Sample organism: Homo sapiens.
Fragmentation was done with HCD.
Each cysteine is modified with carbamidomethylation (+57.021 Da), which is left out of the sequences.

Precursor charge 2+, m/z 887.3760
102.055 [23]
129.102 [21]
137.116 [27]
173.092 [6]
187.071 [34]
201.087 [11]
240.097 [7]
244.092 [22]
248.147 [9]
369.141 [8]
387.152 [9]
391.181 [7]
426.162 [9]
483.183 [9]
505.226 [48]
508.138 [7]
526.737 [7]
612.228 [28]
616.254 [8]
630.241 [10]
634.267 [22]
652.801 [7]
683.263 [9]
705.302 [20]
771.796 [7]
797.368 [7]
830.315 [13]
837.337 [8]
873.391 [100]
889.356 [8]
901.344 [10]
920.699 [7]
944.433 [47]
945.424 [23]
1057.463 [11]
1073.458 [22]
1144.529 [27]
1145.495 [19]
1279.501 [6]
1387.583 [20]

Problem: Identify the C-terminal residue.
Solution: Glutamate, symbol E.

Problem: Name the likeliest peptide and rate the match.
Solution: EAGEGGEAEAPAAEGGKDE (confidence 0.99)

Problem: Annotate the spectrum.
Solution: 391.181 y3; 505.226 y5; 634.267 y6; 705.302 y7; 873.391 y9; 944.433 y10; 1073.458 y11; 1144.529 y12; 1387.583 y15; 201.087 b2; 387.152 b4; 630.241 b7; 830.315 b9; 901.344 b10; 616.254 y6-H2O; 240.097 b3-H2O; 369.141 b4-H2O; 426.162 b5-H2O; 483.183 b6-H2O; 612.228 b7-H2O; 683.263 b8-H2O; 102.055 a1; 173.092 a2; 187.071 int GE; 244.092 int GEG

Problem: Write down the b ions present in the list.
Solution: b2, b4, b7, b9 and b10.

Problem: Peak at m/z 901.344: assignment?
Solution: That's b10 at m/z 901.344, in other words the first 10 residues (EAGEGGEAEA), charge 1+.

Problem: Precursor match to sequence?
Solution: The m/z calculates to 887.3741, so the error is +2.1 ppm.

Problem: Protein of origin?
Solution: Myristoylated alanine-rich C-kinase substrate (MARCKS, P29966), residues 177 to 195.